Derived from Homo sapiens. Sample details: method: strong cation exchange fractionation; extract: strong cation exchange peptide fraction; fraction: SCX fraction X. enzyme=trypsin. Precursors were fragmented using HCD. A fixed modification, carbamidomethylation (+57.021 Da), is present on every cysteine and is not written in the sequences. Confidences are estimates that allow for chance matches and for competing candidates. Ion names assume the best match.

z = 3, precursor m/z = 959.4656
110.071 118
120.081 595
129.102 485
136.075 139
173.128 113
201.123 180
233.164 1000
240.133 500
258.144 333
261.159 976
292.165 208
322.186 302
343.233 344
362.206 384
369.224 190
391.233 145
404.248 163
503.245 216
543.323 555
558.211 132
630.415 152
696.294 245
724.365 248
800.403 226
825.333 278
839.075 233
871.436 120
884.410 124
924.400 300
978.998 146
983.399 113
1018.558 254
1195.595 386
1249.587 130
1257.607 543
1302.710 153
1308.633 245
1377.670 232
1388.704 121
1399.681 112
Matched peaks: y3 at 404.248 | y5 at 630.415 | y8 at 1018.558 | y11 at 1302.710 | y17^2+ at 978.998 | y21^2+ at 1257.607 | b2 at 261.159 | b3 at 362.206 | y1-18 at 129.102 | y2-18 at 258.144 | a2 at 233.164 | internal PCYH at 558.211 | Imm-H at 110.071 | Imm-F at 120.081 | Imm-Y at 136.075
Candidate: FLTPCYHPNVDTQGNICLDILKEK as its M+1 isotope 70%; else FLTPCYHPN(+0.98)VDTQGNICLDILKEK 10%; else FLTPCYHPNVDTQ(+0.98)GNICLDILKEK 10%
Source protein: Ubiquitin-conjugating enzyme E2 C (UBE2C, O00762)
Position in protein: 98-121
Measured neutral mass: 2875.375 Da (M+1 peak)